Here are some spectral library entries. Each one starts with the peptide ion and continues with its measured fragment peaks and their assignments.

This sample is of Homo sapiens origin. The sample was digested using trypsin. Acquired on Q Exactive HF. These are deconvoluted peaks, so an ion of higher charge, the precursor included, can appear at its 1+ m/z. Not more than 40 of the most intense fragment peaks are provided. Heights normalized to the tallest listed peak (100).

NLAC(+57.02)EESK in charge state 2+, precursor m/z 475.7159
120.081 <7>
129.102 <22> "y(1)-H2O+"
130.086 <6> "y(1)-NH3+"
141.102 <6>
147.113 <10> "y(1)+"
155.118 <12>
175.119 <6>
178.064 <6>
183.113 <21>
187.108 <35>
192.015 <9>
192.999 <10>
200.139 <98> "a(2)+"
205.969 <6>
210.025 <11>
214.821 <24>
215.103 <6>
228.134 <19> "b(2)+"
232.075 <8> "int(AC(+57.02))"
234.145 <17> "y(2)+"
240.134 <6>
252.036 <10>
265.118 <7>
274.018 <17>
282.144 <5> "b(3)-NH3+"
301.760 <8>
345.177 <6> "y(3)-H2O+"
361.117 <5> "int(AC(+57.02)E)"
363.187 <6> "y(3)+"
383.203 <8>
419.122 <6> "int(C(+57.02)EE)"
442.277 <6>
492.230 <6> "y(4)+"
493.840 <5>
628.341 <10>
631.322 <9>
652.260 <30> "y(5)+"
723.297 <100> "y(6)+"
737.346 <14>
846.366 <19>
Assignment confidence: near certain

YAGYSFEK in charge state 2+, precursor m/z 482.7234
110.072 <3>
112.076 <2>
119.049 <3>
120.081 <5> "imm F"
129.102 <6> "y(1)-H2O+"
130.086 <3> "y(1)-NH3+"
136.076 <100> "imm Y"
147.044 <2>
147.113 <6> "y(1)+"
157.133 <2>
162.091 <2>
166.086 <3>
175.119 <2>
193.097 <2>
197.128 <2>
201.123 <2>
207.113 <46> "a(2)+"
214.185 <3>
215.139 <2>
235.108 <15> "b(2)+"
240.134 <2>
258.144 <4> "y(2)-H2O+"
276.155 <6> "y(2)+"
277.118 <2> "int(FE)"
290.113 <2> "int(GYS-H2O)"
292.129 <3> "b(3)+"
295.115 <2>
308.124 <4> "int(GYS)"
423.223 <7> "y(3)+"
480.256 <2>
510.256 <11> "y(4)+"
595.284 <2>
640.298 <3>
673.319 <3> "y(5)+"
712.329 <2> "y(6)-H2O+"
717.320 <3>
723.341 <2>
730.340 <46> "y(6)+"
801.377 <30> "y(7)+"
963.545 <3>
Assignment confidence: near certain

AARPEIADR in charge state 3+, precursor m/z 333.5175
110.072 <15>
112.087 <9> "imm R-NH3"
115.087 <19> "a(2)+"
120.081 <56>
129.102 <38>
130.086 <12>
136.076 <12>
143.082 <11> "b(2)+"
147.113 <21>
158.092 <9> "y(1)-NH3+"
171.149 <9>
175.119 <93> "y(1)+"
176.989 <25>
187.144 <10>
193.097 <12>
199.180 <20>
207.113 <9>
211.119 <12>
213.082 <18>
242.150 <10>
249.145 <9>
251.102 <37>
258.145 <15>
272.171 <46>
288.029 <14>
290.146 <15> "y(2)+"
299.182 <18> "b(3)+"
361.183 <82> "y(3)+"
369.224 <14>
388.255 <17>
426.245 <9>
474.267 <18> "y(4)+"
497.283 <23> "a(5)+"
519.276 <19>
525.278 <86> "b(5)+"
614.373 <12>
700.362 <22> "y(6)+"
840.467 <10>
856.462 <41> "y(7)+"
927.500 <100> "y(8)+"
Assignment confidence: near certain

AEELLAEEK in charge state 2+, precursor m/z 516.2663
102.055 <21> "imm E"
129.102 <5> "y(1)-H2O+"
130.086 <3> "y(1)-NH3+"
147.113 <8> "y(1)+"
155.081 <23>
173.092 <100> "a(2)+"
185.128 <4> "int(LA)"
201.087 <93> "b(2)+"
213.354 <3>
213.366 <3>
213.372 <3>
215.139 <5> "int(EL-CO)"
240.134 <3>
241.082 <3> "int(EE-H2O)"
243.134 <7> "int(EL)"
258.145 <14> "y(2)-H2O+"
259.092 <7> "int(EE)"
276.155 <23> "y(2)+"
314.171 <5> "int(LAE)"
330.129 <32> "b(3)+"
338.207 <6> "int(ELL-H2O)"
354.165 <5> "int(EEL-H2O)"
356.218 <4> "int(ELL)"
372.176 <3> "int(EEL)"
387.187 <17> "y(3)-H2O+"
405.198 <13> "y(3)+"
409.244 <4>
415.218 <3> "a(4)+"
427.255 <5> "int(ELLA)"
443.214 <12> "b(4)+"
476.235 <49> "y(4)+"
528.303 <3> "a(5)+"
538.287 <3> "b(5)-H2O+"
556.297 <6> "b(5)+"
589.319 <55> "y(5)+"
702.403 <40> "y(6)+"
813.435 <17> "y(7)-H2O+"
831.446 <74> "y(7)+"
942.477 <5> "y(8)-H2O+"
960.487 <6> "y(8)+"
Assignment confidence: near certain

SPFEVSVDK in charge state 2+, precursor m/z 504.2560
110.072 <6>
120.081 <45> "imm F"
129.102 <15> "y(1)-H2O+"
130.086 <11> "y(1)-NH3+"
133.086 <4>
136.076 <5>
147.113 <23> "y(1)+"
157.097 <66> "a(2)+"
185.092 <41> "b(2)+"
187.108 <4> "int(VS)"
199.180 <19>
201.123 <10>
213.550 <6>
217.133 <19> "int(PF-CO)"
226.119 <3>
227.175 <11>
244.129 <4> "y(2)-H2O+"
245.128 <10> "int(PF)"
249.123 <8> "int(FE-CO)"
262.140 <23> "y(2)+"
277.118 <17> "int(FE)"
314.150 <6> "b(3)-H2O+"
332.160 <9> "b(3)+"
361.208 <8> "y(3)+"
374.171 <8> "int(PFE)"
401.202 <4> "int(VSVD)"
445.208 <6>
448.240 <27> "y(4)+"
461.203 <10> "b(4)+"
547.308 <41> "y(5)+"
560.271 <4> "b(5)+"
645.375 <5>
658.340 <13> "y(6)-H2O+"
667.316 <21>
676.351 <55> "y(6)+"
780.400 <36>
823.419 <100> "y(7)+"
920.472 <93> "y(8)+"
989.491 <5>
1007.507 <15> "precursor+"
Assignment confidence: near certain

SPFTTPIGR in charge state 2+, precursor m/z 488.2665
102.055 <10>
110.072 <14>
120.081 <73> "imm F"
128.107 <8>
129.102 <20>
130.086 <10>
133.086 <8>
136.076 <12>
143.118 <10>
147.113 <16>
157.097 <53> "a(2)+"
169.134 <13>
175.119 <26> "y(1)+"
185.092 <49> "b(2)+"
187.144 <12>
201.123 <9>
213.329 <32>
215.139 <18>
217.133 <13> "int(PF-CO)"
227.139 <8>
231.113 <9>
243.134 <15>
245.128 <13> "int(PF)"
260.196 <8>
272.172 <17>
314.149 <10> "b(3)-H2O+"
332.160 <16> "b(3)+"
425.250 <8> "y(4)-NH3+"
435.745 <15> "y(8)-H2O++"
442.277 <71> "y(4)+"
444.750 <10> "y(8)++"
501.339 <23>
502.324 <8>
543.325 <48> "y(5)+"
644.373 <100> "y(6)+"
663.324 <15>
750.356 <20>
791.441 <87> "y(7)+"
939.505 <13>
975.490 <23>
Assignment confidence: near certain